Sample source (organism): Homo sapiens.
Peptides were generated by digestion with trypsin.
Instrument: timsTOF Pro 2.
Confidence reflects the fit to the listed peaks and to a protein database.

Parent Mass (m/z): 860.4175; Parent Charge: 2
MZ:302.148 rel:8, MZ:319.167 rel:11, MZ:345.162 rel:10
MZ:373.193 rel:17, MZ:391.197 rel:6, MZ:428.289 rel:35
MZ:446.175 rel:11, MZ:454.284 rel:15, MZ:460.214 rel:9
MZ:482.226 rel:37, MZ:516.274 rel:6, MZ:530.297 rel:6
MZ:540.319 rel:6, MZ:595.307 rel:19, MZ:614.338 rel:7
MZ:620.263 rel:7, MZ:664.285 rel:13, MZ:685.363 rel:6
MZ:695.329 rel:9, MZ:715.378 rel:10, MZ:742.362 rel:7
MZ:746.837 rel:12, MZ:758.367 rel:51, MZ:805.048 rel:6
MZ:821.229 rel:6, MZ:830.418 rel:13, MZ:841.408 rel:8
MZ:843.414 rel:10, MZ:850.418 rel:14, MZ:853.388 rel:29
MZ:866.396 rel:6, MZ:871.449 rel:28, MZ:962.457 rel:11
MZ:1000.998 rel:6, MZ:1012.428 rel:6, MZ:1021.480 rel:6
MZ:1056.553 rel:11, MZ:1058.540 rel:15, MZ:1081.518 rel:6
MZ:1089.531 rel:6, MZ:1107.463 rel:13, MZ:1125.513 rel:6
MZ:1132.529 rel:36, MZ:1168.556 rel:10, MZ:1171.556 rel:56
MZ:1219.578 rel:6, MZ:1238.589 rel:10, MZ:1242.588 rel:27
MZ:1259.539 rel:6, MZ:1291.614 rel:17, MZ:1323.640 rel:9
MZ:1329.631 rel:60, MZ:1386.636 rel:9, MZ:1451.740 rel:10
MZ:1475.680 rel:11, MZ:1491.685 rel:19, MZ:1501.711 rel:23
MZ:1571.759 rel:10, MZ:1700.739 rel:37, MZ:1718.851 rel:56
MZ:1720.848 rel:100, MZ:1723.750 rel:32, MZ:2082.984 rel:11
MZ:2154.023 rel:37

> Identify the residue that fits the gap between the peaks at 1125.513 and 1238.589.
Taking the difference yields 113.076, in agreement with leucine or isoleucine (L/I), residue mass 113.084.

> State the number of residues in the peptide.
16 residues.

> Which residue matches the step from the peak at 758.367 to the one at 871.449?
Gap 113.082: leucine or isoleucine (L/I), residue mass 113.084.

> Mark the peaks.
319.167 -> y3, 482.226 -> y4, 595.307 -> y5, 758.367 -> y6, 871.449 -> y7, 1056.553 -> y9, 1171.556 -> y10, 1242.588 -> y11, 1329.631 -> y12, 1501.711 -> y14, 391.197 -> b4, 664.285 -> b7, 962.457 -> b10, 1125.513 -> b11, 1238.589 -> b12, 742.362 -> y14-H2O++, 302.148 -> b3-H2O, 373.193 -> b4-H2O, 460.214 -> b5-H2O

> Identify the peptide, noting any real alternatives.
FATASADGQIYIYDGK (secure)

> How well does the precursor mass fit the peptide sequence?
Expected m/z 860.4149; deviation +3.1 ppm.